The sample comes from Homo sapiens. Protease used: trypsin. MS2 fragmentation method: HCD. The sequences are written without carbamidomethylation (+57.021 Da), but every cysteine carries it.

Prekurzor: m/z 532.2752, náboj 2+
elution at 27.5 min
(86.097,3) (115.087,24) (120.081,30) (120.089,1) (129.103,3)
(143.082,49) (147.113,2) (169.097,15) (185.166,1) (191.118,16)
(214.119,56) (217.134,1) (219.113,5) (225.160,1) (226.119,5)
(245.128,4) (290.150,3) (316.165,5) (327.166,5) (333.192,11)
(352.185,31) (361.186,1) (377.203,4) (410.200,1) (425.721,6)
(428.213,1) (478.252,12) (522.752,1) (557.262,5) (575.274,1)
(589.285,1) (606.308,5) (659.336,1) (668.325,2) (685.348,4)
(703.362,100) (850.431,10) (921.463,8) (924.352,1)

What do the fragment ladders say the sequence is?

The precursor appears at m/z 532.2752 with charge 2+; its neutral mass is 1062.536 Da.

From a start of water plus a proton (19.018), the y ions read from the C-terminal end:
y1 147.113: +128.095 = K
y3 377.203: +230.090 = possibly E + T, or M + V
y4 478.252: +101.049 = T
y5 606.308: +128.056 = Q
y6 703.362: +97.054 = P
y7 850.431: +147.069 = F
y8 921.463: +71.032 = A
Mass difference, last y ion to MH+: 142.08 = maybe A + A

Take a proton (1.007) as the start and read the b series from the N-terminus:
b2 143.082: +142.075 = maybe A + A
b3 214.119: +71.037 = A
b4 361.186: +147.067 = F

The steps fix [gap 142.075]AFPQT[gap 230.090]K, where a mass stands for residues that they leave open.

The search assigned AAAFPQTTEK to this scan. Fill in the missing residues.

142.075 Da is AA, whose residues add up to 142.074.
230.090 Da is TE, whose residues add up to 230.090.
The peptide's calculated mass is 1062.535 Da.

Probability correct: 0.99
What each peak is: 115.087 [a2]; 120.081 [Imm-F]; 129.103 [y1-H2O]; 143.082 [b2]; 147.113 [y1]; 191.118 [internal-AF-CO]; 214.119 [b3]; 217.134 [internal-FP-CO]; 219.113 [internal-AF]; 226.119 [internal-PQ]; 245.128 [internal-FP]; 290.150 [internal-AAF]; 316.165 [internal-AFP]; 327.166 [internal-PQT]; 333.192 [a4]; 352.185 [y6++]; 361.186 [b4]; 377.203 [y3]; 425.721 [y7++]; 428.213 [internal-PQTT]; 478.252 [y4]; 589.285 [y5-NH3]; 606.308 [y5]; 685.348 [y6-H2O]; 703.362 [y6]; 850.431 [y7]; 921.463 [y8]